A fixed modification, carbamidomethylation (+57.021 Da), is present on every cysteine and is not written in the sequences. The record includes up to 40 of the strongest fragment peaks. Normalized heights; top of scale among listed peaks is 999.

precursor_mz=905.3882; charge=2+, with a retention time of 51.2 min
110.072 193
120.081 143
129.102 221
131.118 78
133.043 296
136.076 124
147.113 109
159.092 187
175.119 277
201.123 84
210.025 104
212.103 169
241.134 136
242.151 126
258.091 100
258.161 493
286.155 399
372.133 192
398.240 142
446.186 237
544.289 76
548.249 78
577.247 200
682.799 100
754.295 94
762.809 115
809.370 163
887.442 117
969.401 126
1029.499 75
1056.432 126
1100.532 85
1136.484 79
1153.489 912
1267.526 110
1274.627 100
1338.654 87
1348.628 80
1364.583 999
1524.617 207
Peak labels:
175.119 y1 +R
809.370 y7
969.401 y8 +C
1056.432 y9 +S
1153.489 y10 +P
577.247 y10++
1267.526 y11 +N
1364.583 y12 +P
682.799 y12++
1524.617 y13 +C
762.809 y13++
286.155 b2 +WV
446.186 b3 +C
754.295 y13-NH3++
258.161 a2
212.103 int PN
258.091 int CP
372.133 int CPN
120.081 Imm-F
133.043 Imm-C(cam)
159.092 Imm-W
Proposed peptide: WVCPNPSCGNMNFAR - 0.99
Formula: C76H112N24O22S3; Error: +4.0 ppm; Protein: TATA-binding protein-associated factor 2N (TAF15, Q92804); Observed mass: 1808.762 Da

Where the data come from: Taxon: Homo sapiens. Sample conditions: material: liver tissue; method: LC-MS/MS, Q Exactive HF. The method of fragmentation was HCD.